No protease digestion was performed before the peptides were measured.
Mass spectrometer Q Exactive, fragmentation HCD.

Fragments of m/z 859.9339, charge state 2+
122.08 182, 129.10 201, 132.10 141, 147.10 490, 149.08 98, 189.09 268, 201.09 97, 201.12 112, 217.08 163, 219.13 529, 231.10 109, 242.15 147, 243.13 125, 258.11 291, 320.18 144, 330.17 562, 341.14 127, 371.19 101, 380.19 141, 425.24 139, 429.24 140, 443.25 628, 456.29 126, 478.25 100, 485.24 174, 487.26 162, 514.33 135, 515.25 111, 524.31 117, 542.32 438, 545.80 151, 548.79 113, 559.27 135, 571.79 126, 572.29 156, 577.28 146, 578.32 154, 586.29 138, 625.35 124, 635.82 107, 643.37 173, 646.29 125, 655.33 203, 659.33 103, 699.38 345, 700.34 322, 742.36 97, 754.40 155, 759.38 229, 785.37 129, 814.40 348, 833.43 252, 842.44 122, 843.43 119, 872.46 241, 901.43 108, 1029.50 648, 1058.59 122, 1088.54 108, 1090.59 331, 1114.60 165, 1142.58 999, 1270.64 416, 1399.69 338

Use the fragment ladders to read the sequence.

The uncharged mass of the precursor at m/z 859.9339 (2+) is 1717.853 Da.

Start at 19.018 (water plus a proton) and follow the y series from the C-terminus:
y1 132.10: +113.08 = L/I
y2 219.13: +87.03 = S
y3 320.18: +101.05 = T
y5 577.28: +257.10 = possibly A + W, or E + Q
Difference between MH+ and the last y ion: 1141.58 = an unread stretch

b-ion series, N-terminus onward, starting at 1.007 (a proton):
b? 485.24: +484.23 = an unread stretch
b? 586.29: +101.05 = T
b? 699.38: +113.09 = L/I
b? 814.40: +115.02 = D
b? 901.43: +87.03 = S
b? 1029.50: +128.07 = Q
b? 1142.58: +113.08 = L/I
b? 1270.64: +128.06 = Q
b? 1399.69: +129.05 = E
Step from the final b ion to the whole peptide (MH+ - H2O): 301.16 = an unread stretch

The steps fix <gap 484.23>TLDSQLQETSL, where a mass stands for residues that they leave open. L = Leu or Ile.

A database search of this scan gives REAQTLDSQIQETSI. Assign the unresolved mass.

The gap of 484.23 is REAQ, calculated 484.239.
The peptide's calculated mass is 1717.848 Da.

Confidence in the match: 99%
What each peak is: 132.10 = y1, 189.09 = int. TS, 201.09 = int. EA, 201.12 = y2-H2O, 219.13 = y2, 231.10 = int. ET, 242.15 = int. QI, 258.11 = int. QE, 320.18 = y3, 330.17 = int. TLD, 371.19 = int. IQE, 485.24 = b4, 515.25 = b9^2+, 559.27 = y5-H2O, 571.79 = b10^2+, 572.29 = b10^2+ isotope, 577.28 = y5, 586.29 = b5, 635.82 = b11^2+, 699.38 = b6, 700.34 = b12^2+, 742.36 = b13-NH3^2+, 785.37 = b14-H2O^2+, 814.40 = b7, 901.43 = b8, 1029.50 = b9, 1142.58 = b10, 1270.64 = b11, 1399.69 = b12